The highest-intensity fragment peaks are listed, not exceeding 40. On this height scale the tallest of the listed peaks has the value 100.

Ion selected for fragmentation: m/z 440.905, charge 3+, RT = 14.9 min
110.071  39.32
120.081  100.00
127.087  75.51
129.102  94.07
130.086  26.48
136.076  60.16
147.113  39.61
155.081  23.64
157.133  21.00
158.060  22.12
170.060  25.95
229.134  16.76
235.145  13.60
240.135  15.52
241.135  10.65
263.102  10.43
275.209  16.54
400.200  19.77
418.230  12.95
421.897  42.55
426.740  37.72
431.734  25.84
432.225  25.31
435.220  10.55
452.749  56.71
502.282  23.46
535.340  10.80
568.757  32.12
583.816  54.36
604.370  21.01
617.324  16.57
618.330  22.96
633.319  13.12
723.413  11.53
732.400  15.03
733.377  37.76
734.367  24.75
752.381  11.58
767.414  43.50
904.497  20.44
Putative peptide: GPYVHYSLEKK [0.99]
Calculated mass: 1319.6874 Da
Share of listed intensity explained: 52%
Bonds covered: 7 of 10
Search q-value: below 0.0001
Peak identities: 110.07: immonium H; 127.09: a2; 129.10: y1-H2O; 130.09: y1-NH3; 136.08: immonium Y; 147.11: y1; 155.08: b2; 275.21: y2; 400.20: int YVH; 421.90: y10(3+); 435.22: precursor-NH3(3+); 452.75: y7(2+); 502.28: y8(2+); 583.82: y9(2+); 604.37: y5; 904.50: y7

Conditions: Species listed for the study: Cellulophaga lytica and Pseudosulfitobacter pseudonitzschiae. Sample details: material: cells from agar colonies; medium: RMAR agar (1.2% agar). The peptides come from proteins digested with trypsin. Mass spectrometer: Orbitrap Exploris 480. Fragmentation method: HCD.